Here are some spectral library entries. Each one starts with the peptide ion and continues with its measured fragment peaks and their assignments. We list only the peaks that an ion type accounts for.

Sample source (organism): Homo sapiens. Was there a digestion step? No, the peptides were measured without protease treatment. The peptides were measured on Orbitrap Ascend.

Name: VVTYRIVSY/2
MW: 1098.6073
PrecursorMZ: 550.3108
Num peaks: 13
136.076 223 immonium Y
171.149 244 a2
182.081 205 y1
185.165 112 internal-IV-CO
199.144 56 b2
213.160 44 internal-IV
269.114 131 y2
732.440 34 b6
800.425 56 y6
803.514 57 a7
831.509 161 b7
901.479 999 y7
1000.552 128 y8
Reliability: 0.99

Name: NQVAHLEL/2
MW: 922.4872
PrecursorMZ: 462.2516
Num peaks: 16
110.071 162 immonium H
132.102 163 y1
225.099 103 b2-H2O
226.082 227 b2-NH3
243.109 232 b2
243.134 214 y2-H2O
247.144 999 y4-H2O^2+
308.172 228 internal-VAH
342.178 67 b3
421.256 124 internal-VAHL
451.231 222 internal-AHLE
511.288 167 y4
564.315 127 y5-H2O
582.325 421 y5
681.393 373 y6
791.441 151 y7-H2O
Reliability: 0.99

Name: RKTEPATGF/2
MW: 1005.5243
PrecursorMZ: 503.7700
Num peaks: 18
166.086 120 y1
223.108 123 y2
230.113 14 internal-ATG
324.155 52 y3
474.232 15 y5-H2O
487.298 15 a4
492.246 59 y5
515.294 133 b4
612.342 16 b5
655.393 122 a6
683.384 291 b6
756.433 93 a7
766.421 228 b7-H2O
784.431 269 b7
813.455 15 a8
823.443 87 b8-H2O
841.454 218 b8
1006.530 999 precursor
Reliability: 0.99

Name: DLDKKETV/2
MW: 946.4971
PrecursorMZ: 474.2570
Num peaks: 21
201.124 369 a2
219.134 45 y2
229.118 45 b2
302.688 17 y5^2+
344.146 18 b3
360.201 38 y6^2+
365.192 12 b6^2+
372.226 12 internal-DKK
407.737 14 y7-H2O^2+
476.271 23 y4
501.268 21 internal-DKKE
586.357 12 y5-H2O
600.335 13 b5
604.369 45 y5
701.381 30 y6-H2O
711.370 16 b6-H2O
719.394 177 y6
729.378 37 b6
830.430 96 b7
832.477 115 y7
947.504 999 precursor
Reliability: 0.99

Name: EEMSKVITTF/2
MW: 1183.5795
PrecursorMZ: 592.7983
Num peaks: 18
120.081 999 immonium F
166.086 442 y1
231.098 226 a2
241.082 105 b2-H2O
249.123 63 y2-H2O
259.093 153 b2
267.135 441 y2
372.123 67 b3-H2O
459.156 73 b4-H2O
686.317 290 b6-H2O
795.463 106 y7
799.402 171 b7-H2O
817.420 82 b7
900.459 89 b8-H2O
926.503 159 y8
1001.499 72 b9-H2O
1019.514 74 b9
1184.597 736 precursor
Reliability: 0.99